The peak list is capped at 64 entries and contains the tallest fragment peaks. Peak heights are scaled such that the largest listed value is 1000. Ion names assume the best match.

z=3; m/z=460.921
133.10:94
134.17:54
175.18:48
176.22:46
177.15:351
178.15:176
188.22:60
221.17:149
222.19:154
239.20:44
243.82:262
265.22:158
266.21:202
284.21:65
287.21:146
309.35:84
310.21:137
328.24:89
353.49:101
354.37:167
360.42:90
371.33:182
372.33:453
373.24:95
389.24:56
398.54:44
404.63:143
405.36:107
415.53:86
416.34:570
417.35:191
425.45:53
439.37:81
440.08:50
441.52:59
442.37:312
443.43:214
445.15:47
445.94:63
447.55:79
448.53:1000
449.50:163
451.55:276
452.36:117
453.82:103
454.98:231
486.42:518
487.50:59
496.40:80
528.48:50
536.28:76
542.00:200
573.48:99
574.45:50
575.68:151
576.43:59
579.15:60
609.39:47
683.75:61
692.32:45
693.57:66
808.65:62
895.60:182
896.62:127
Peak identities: 175.18 -> y1; 243.82 -> y4^2; 310.21 -> a3; 371.33 -> y3-H2O; 372.33 -> y3-NH3; 373.24 -> y3-NH3 13C; 389.24 -> y3; 439.37 -> b8-H2O^2; 448.53 -> b8^2; 451.55 -> b4; 486.42 -> y4; 487.50 -> y4 13C; 573.48 -> y5; 574.45 -> y5 13C; 808.65 -> b7; 895.60 -> b8; 896.62 -> b8 13C
Candidates, best first:
1. IHSLEDLSPLTR (confidence 90%)
Mods: none
Monoisotopic mass: 1379.7409 Da
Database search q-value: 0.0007
Order not fixed by the main ion series: I1-L4, E5-L7, L10-T11

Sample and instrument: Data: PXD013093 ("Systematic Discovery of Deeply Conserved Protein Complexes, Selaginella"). Derived from Selaginella moellendorffii. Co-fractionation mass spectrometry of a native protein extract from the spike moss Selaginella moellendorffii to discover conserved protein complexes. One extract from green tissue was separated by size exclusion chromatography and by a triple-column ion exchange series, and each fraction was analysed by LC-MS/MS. Protein digestion was performed with trypsin. The spectra were recorded on Orbitrap Fusion Lumos. MS2 resolution: low (0.5 m/z tolerance).